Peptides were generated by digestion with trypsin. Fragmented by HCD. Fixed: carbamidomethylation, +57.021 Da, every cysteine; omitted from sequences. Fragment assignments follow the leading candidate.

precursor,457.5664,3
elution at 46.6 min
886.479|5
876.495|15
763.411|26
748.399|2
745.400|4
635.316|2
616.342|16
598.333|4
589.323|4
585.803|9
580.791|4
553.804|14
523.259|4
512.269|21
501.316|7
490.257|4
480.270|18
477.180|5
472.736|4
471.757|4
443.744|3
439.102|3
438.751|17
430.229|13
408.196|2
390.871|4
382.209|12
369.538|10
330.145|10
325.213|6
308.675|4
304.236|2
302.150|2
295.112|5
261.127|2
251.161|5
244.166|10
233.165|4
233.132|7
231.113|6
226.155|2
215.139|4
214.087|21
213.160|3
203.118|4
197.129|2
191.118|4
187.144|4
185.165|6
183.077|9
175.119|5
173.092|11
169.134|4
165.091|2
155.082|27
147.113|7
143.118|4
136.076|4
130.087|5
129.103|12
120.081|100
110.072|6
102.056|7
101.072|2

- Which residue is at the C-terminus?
  K (lysine).

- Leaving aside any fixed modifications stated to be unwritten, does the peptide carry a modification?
  Yes, the following: oxidation on M4.

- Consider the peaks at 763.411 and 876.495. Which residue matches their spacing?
  Difference 113.084, in line with leucine or isoleucine (L/I) (residue mass 113.084).

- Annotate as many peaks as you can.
  y1 +K = 147.113, y2 +P = 244.166, y4 +RT = 501.316, y4(2+) = 251.161, y5 +D = 616.342, y5(2+) = 308.675, y6 +F = 763.411, y6(2+) = 382.209, y7 +L = 876.495, y7(2+) = 438.751, y8(2+) +M(+15.99) = 512.269, y9(2+) +F = 585.803, y9(3+) = 390.871, y1-H2O = 129.103, y1-NH3 = 130.087, y2-H2O = 226.155, y5-H2O = 598.333, y6-H2O = 745.400, y8-CH4SO(2+) = 480.270, y9-CH4SO(2+) = 553.804, b2-H2O = 183.077, b3-H2O = 330.145, b4-H2O = 477.180, a1 = 102.056, a2 = 173.092, int. M(+15.99)L-CO = 233.132, int. M(+15.99)L = 261.127, int. FM(+15.99) = 295.112, int. FM(+15.99)L = 408.196, imm F = 120.081

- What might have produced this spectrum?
  EAFM(+15.99)LFDRTPK
Confidence: secure, 99%